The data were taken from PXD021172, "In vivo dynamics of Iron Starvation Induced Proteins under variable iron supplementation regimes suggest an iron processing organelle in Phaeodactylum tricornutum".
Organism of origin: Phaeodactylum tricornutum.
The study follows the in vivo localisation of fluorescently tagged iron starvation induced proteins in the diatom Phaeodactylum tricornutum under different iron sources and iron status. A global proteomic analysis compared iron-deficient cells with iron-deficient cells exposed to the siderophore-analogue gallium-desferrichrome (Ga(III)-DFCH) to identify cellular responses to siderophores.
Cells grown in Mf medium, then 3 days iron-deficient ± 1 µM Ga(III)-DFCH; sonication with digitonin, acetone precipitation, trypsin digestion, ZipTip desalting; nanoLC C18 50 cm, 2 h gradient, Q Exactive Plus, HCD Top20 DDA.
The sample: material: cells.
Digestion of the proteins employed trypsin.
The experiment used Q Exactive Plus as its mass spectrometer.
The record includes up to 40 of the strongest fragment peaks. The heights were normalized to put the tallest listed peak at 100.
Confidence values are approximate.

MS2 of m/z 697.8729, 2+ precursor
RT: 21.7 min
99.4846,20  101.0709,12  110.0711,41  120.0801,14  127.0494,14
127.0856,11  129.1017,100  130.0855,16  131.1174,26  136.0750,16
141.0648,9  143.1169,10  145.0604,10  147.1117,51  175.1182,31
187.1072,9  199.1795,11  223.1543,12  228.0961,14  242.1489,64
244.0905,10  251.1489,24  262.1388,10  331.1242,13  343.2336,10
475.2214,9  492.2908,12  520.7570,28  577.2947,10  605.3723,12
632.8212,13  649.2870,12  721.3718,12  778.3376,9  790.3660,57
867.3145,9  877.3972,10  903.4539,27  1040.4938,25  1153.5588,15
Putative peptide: LQLHISQQGQDK (almost certain, 99%)
Formula: C59H99N19O20 | Monoisotopic mass: 1393.7314 Da | Intensity explained: 61% | Source protein: EF-hand domain-containing protein (PHATRDRAFT_31322, B7GEH1) | Measured neutral mass: 1393.731 Da | Residues the ladder does not order: L1-Q2, S6-Q10
Peak assignments: 101.07 -> imm Q; 110.07 -> imm H; 129.10 -> y1-H2O; 130.09 -> y1-NH3; 147.11 -> y1; 223.15 -> LH-CO internal; 242.15 -> b2; 244.09 -> QD internal; 251.15 -> LH internal; 262.14 -> y2; 492.29 -> b4; 520.76 -> y9^2; 577.29 -> y10^2; 605.37 -> b5; 632.82 -> y11-NH3^2; 790.37 -> y7; 903.45 -> y8